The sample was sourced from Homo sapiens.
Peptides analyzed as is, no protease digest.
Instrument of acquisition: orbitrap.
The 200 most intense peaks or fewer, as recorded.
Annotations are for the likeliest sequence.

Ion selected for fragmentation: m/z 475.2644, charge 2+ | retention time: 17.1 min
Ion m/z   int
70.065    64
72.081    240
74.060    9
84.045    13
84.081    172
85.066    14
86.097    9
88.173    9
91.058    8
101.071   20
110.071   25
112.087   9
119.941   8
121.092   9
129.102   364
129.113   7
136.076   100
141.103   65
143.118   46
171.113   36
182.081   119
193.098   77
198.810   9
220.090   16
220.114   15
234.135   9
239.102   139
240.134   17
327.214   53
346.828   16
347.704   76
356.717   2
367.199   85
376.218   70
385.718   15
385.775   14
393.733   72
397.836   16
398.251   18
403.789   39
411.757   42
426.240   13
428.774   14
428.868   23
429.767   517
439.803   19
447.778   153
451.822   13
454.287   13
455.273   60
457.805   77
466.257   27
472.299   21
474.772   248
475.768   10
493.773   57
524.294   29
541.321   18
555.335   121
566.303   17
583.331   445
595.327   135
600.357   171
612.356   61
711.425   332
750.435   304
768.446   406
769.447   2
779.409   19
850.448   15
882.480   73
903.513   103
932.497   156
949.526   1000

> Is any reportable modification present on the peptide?
No, none to report.

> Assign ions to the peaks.
y1 +Y = 182.08, y2 +G = 239.10, y3 +K = 367.20, y7 = 779.41, y8 +A = 850.45, b2 +VA = 171.11, b3 +R = 327.21, b4 +A = 398.25, b5 +G = 455.27, b6 +Q = 583.33, b7 +K = 711.43, b8 +G = 768.45, b6-NH3 = 566.30, b7-NH3^2 = 347.70, b8-H2O = 750.44, b8-NH3^2 = 376.22, a2 = 143.12, a6 = 555.34, prec-H2O^2 = 466.26, prec = 949.53, Imm-V = 72.08, Imm-Q-NH3 = 84.05, Imm-K-NH3 = 84.08, Imm-Q = 101.07, Imm-R-NH3 = 112.09, Imm-R = 129.11, Imm-Y = 136.08, b8+i = 769.45

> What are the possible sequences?
VARAGQKGY, probability 99%

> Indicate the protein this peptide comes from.
Large ribosomal subunit protein uL3 (RPL3, P39023), residues 266 to 274.

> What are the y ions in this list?
y1, y2, y3, y7 and y8.

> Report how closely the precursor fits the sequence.
The calculated m/z equals 475.2643; accordingly, the error equals +0.1 ppm.

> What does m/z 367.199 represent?
At m/z 367.199: y3, corresponding to the last 3 residues (KGY), charge 1+.